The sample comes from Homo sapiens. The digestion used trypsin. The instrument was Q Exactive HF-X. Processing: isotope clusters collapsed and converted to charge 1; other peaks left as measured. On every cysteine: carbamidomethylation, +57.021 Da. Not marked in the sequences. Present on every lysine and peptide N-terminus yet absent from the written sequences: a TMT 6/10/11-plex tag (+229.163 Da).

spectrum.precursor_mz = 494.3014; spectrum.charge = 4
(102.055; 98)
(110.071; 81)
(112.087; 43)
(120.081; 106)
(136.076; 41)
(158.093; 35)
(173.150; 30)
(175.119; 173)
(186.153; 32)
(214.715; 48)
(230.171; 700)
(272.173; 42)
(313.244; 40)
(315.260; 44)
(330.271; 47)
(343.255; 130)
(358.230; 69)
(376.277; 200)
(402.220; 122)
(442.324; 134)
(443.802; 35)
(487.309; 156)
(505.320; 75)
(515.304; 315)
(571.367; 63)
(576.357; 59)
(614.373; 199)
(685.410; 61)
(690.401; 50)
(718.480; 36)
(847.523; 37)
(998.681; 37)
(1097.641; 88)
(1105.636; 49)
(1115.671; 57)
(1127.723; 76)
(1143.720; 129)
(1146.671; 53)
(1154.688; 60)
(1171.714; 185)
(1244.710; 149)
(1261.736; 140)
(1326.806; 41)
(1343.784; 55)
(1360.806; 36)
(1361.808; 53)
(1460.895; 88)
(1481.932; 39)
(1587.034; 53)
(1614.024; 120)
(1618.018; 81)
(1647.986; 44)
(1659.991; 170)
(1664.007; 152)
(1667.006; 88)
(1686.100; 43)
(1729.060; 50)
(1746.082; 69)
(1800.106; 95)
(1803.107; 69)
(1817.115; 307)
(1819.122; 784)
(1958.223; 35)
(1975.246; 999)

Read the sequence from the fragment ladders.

The precursor sits at m/z 494.3014 with charge 4+, so the neutral mass is 1973.176 Da.

y series (read from the C-terminus; start 19.018, water plus a proton):
y1 376.277: +357.259 = K(+229.16)
y2 505.320: +129.043 = E
y3 576.357: +71.037 = A
y4 690.401: +114.044 = N
MH+ - last y ion: 1283.78 = a gap, left open

For the b series, read from the N-terminus and start from a proton (1.007):
b1 343.255: +342.248 = L/I with the terminal +229.16
b2 442.324: +99.069 = V
b3 571.367: +129.043 = E
b4 685.410: +114.043 = N
b6 1171.714: +486.304 = a gap that could be E + K(+229.16)

From b 1171.714, y 690.401 and the neutral mass: 113.08 = L/I

So far the sequence reads LVEN<486.304>LNAEK, with masses in place of the unread parts. Read L as L or I.

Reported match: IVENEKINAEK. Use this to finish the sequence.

486.304 Da is EK[TMT6plex], whose residues add up to 486.300.
Peptide mass: 1973.177 Da (calculated).

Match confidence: near certain
Labelled peaks: {"whole tag": 230.171, "y1": 376.277, "b6": 1171.714, "y2-H2O": 487.309, "b2": 442.324, "b1": 343.255, "y6-NH3": 1143.720, "immonium E": 102.055, "y2": 505.320, "b3": 571.367, "b4": 685.410, "b6-NH3": 1154.688, "y3": 576.357, "y4": 690.401, "a1": 315.260}